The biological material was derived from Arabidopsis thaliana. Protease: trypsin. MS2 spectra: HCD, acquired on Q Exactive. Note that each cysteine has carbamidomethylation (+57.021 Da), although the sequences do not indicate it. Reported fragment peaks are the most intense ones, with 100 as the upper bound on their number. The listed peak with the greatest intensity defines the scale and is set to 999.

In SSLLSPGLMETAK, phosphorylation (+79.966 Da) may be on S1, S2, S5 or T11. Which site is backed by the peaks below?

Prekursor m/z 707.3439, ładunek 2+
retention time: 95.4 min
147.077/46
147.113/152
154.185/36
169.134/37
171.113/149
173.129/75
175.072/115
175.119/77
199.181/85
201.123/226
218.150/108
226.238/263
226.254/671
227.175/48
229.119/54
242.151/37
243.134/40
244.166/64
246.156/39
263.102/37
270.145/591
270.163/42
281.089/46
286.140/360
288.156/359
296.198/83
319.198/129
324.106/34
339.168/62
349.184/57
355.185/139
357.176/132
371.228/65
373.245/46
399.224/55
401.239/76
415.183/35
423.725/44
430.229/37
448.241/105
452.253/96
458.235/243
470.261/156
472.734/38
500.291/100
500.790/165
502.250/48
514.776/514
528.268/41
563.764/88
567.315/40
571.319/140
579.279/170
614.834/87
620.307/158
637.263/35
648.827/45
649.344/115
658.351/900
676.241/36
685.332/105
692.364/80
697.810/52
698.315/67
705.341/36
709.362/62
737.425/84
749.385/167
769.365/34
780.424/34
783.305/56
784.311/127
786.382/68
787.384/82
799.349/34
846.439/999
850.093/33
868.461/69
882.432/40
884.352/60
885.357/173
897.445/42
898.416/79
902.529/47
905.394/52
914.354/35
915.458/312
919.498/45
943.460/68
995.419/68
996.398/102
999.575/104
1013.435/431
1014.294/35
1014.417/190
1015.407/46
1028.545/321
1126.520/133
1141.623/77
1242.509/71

There is a fit between b3 at 288.156, y11(2+) at 620.307 and y9 at 1013.435 and S5, and none between b3 at 288.156, y11(2+) at 620.307 and y9 at 1013.435 and S2. Compatible with b3 at 288.156, y11(2+) at 620.307 and y9 at 1013.435: S5. Not compatible: S1. The signal assigned to y5 at 579.279, y7 at 749.385 and y8 at 846.439 is compatible with S5 and not with T11. Modified at S5: SSLLS(ph)PGLMETAK.

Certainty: 0.90
Fragment ions: 147.077: a2; 147.113: y1; 171.113: int GL; 175.072: b2; 199.181: int LL-CO; 201.123: y2-NH3; 218.150: y2; 227.175: int LL; 270.145: b3-H2O; 281.089: int LS(ph); 288.156: b3; 319.198: y3; 373.245: a4; 401.239: b4; 423.725: y8(2+); 430.229: y4-H2O; 448.241: y4; 458.235: y9-H3PO4(2+); 470.261: b5-H3PO4; 514.776: y10-H3PO4(2+); 563.764: y10(2+); 567.315: b6-H3PO4; 571.319: y11-H3PO4(2+); 579.279: y5; 614.834: y12-H3PO4(2+); 620.307: y11(2+); 658.351: parent-H3PO4(2+); 692.364: y6; 737.425: b8-H3PO4; 749.385: y7; 846.439: y8; 868.461: b9-H3PO4; 915.458: y9-H3PO4; 995.419: y9-H2O; 1013.435: y9; 1028.545: y10-H3PO4; 1126.520: y10; 1141.623: y11-H3PO4